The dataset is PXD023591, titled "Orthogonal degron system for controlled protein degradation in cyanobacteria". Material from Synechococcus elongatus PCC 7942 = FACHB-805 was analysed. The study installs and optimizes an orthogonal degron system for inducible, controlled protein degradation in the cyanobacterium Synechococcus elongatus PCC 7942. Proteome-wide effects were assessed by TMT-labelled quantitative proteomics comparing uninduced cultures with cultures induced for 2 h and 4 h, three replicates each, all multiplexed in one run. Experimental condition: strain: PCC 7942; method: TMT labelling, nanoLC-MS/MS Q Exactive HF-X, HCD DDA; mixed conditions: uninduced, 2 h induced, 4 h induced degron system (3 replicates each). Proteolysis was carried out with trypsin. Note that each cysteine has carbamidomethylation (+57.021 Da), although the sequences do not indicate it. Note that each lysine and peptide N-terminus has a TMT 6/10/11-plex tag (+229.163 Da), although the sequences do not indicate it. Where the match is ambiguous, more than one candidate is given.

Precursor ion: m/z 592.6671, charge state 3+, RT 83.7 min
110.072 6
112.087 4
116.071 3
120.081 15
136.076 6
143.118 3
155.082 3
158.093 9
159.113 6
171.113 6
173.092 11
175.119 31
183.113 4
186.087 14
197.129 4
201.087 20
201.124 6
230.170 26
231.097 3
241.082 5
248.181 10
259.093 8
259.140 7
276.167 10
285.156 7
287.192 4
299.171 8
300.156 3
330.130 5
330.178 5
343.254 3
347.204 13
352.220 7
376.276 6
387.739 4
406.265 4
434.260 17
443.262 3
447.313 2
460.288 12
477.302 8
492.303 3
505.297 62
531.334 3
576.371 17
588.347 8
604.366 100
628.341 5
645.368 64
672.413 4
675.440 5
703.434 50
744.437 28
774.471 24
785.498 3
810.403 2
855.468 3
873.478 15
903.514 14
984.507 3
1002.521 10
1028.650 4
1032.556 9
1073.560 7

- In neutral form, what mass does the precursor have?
  Neutral mass: 1774.979 Da; formula: (m/z − 1.00728) × 3.

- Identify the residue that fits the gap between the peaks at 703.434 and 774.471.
  That is a gap of 71.037, so it matches alanine (A) (residue mass 71.037).

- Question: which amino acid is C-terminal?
  The residue is arginine (R).

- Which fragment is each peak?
  R-NH3 immonium = 112.087, F immonium = 120.081, internal AV-CO = 143.118, internal AT-H2O = 155.082, y1-NH3 = 158.093, internal AV = 171.113, internal AT = 173.092, y1 = 175.119, internal GQ = 186.087, internal AE = 201.087, whole tag = 230.170, internal EE-CO = 231.097, internal EE-H2O = 241.082, internal EE = 259.093, y2-NH3 = 259.140, y2 = 276.167, internal VGQ = 285.156, b1 = 287.192, internal GQL = 299.171, internal VAE = 300.156, internal AEE = 330.130, y3-NH3 = 330.178, y3 = 347.204, a2 = 406.265, b2 = 434.260, y4-NH3 = 443.262, y4 = 460.288, a3 = 477.302, b3 = 505.297, a4 = 576.371, y5 = 588.347, b4 = 604.366, y6-NH3 = 628.341, y6 = 645.368, a5 = 675.440, b5 = 703.434, y7 = 744.437, b6 = 774.471, y8-H2O = 855.468, y8 = 873.478, b7 = 903.514, y9-H2O = 984.507, y9 = 1002.521, b8 = 1032.556, y10 = 1073.560

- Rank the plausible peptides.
  GFAVVAEEVGQLATR (prob. 99%)

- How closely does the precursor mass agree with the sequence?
  With a calculated m/z of 592.6666, the error comes to +0.8 ppm.

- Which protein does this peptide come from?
  Methyl-accepting chemotaxis sensory transducer with phytochrome sensor (Synpcc7942_0858, Q31PY1), residues 1266 to 1280; the same sequence is also encoded elsewhere (other genes: 1).

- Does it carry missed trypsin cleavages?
  Missed cleavages: none.